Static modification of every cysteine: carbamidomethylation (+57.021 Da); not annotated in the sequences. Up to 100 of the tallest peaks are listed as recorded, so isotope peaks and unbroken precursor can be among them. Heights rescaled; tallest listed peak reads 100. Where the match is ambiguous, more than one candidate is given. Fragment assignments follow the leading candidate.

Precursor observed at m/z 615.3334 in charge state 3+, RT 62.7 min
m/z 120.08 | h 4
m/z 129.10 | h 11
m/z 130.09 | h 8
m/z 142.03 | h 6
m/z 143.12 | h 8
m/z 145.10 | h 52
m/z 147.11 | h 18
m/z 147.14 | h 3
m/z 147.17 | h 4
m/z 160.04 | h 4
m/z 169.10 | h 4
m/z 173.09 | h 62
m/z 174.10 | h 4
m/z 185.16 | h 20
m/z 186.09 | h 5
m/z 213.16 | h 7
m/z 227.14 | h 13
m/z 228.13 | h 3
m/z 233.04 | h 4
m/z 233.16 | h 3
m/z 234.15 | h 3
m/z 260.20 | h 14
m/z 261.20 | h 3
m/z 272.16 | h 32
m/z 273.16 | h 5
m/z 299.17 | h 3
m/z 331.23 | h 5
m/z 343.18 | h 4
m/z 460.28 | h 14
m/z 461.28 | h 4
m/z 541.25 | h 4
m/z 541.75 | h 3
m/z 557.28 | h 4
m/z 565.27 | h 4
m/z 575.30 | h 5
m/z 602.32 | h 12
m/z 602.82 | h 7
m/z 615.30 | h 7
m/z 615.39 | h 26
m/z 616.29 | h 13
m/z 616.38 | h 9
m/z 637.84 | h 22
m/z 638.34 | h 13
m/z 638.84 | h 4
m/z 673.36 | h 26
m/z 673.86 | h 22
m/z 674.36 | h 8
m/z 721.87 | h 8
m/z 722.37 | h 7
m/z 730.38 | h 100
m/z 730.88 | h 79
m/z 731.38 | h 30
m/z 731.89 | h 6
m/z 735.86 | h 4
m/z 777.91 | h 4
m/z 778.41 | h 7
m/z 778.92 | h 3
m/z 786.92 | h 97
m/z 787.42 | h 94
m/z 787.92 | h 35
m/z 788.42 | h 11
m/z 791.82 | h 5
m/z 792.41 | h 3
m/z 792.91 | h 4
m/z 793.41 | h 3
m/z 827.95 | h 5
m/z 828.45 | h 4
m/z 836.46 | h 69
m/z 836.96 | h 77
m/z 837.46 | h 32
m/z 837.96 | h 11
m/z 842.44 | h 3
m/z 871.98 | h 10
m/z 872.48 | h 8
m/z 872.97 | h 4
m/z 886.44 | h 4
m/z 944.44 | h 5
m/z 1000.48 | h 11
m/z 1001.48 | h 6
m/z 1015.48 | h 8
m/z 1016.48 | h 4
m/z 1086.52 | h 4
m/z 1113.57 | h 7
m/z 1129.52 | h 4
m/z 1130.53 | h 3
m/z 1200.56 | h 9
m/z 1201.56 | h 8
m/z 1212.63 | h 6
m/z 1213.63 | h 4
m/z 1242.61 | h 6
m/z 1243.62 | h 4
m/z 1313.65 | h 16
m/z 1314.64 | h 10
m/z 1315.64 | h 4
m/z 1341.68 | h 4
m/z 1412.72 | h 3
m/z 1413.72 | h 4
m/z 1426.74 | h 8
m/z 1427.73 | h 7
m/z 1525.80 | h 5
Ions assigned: 147.11 (y1 +K); 260.20 (y2 +L); 331.23 (y3 +A); 460.28 (y4 +E); 575.30 (y5 +D); 602.32 (y11(2+)); 637.84 (y12(2+) +A); 673.36 (y13(2+) +A); 730.38 (y14(2+) +N); 786.92 (y15(2+) +I); 836.46 (y16(2+) +V); 871.98 (y17(2+) +A); 173.09 (b2 +TA); 272.16 (b3 +V); 129.10 (y1-H2O); 130.09 (y1-NH3); 721.87 (y14-NH3(2+)); 777.91 (y15-H2O(2+)); 778.41 (y15-NH3(2+)); 827.95 (y16-NH3(2+)); 145.10 (a2); 185.16 (internal-VI-CO); 186.09 (internal-NA); 213.16 (internal-VI); 228.13 (internal-IN); 299.17 (internal-INA); 174.10 (b2 isotope); 261.20 (y2 isotope); 273.16 (b3 isotope); 461.28 (y4 isotope); 602.82 (y11(2+) isotope); 638.34 (y12(2+) isotope); 638.84 (y12(2+) 2nd isotope); 673.86 (y13(2+) isotope); 674.36 (y13(2+) 2nd isotope); 722.37 (y14-NH3(2+) isotope); 730.88 (y14(2+) isotope); 731.38 (y14(2+) 2nd isotope); 731.89 (y14(2+) 3rd isotope); 778.92 (y15-NH3(2+) isotope); 787.42 (y15(2+) isotope); 787.92 (y15(2+) 2nd isotope); 788.42 (y15(2+) 3rd isotope); 828.45 (y16-NH3(2+) isotope); 836.96 (y16(2+) isotope); 837.46 (y16(2+) 2nd isotope); 837.96 (y16(2+) 3rd isotope); 872.48 (y17(2+) isotope); 872.97 (y17(2+) 2nd isotope)
Best match: TAVINAASGRQTVDEALK
Confidence: 99%
Modifications: none
Chemical formula: C77H134N24O28
Theoretical neutral mass: 1842.9799 Da
Precursor error: -0.9 ppm
Species: Escherichia coli
Precursor neutral mass: 1842.978 Da
Order not fixed by the main ion series: S8-V13

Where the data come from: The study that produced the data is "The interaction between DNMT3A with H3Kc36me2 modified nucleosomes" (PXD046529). The origin of the sample is Homo sapiens. Experimental condition: material: recombinant DNMT3A1 (1-427) in complex with H3Kc36me2 nucleosomes; treatment: EDC/sulfo-NHS cross-linking; extract: gel bands above DNMT3A1 1-427, tryptic digest. The protein sample was treated with trypsin for digestion. Instrument: Orbitrap Fusion Lumos.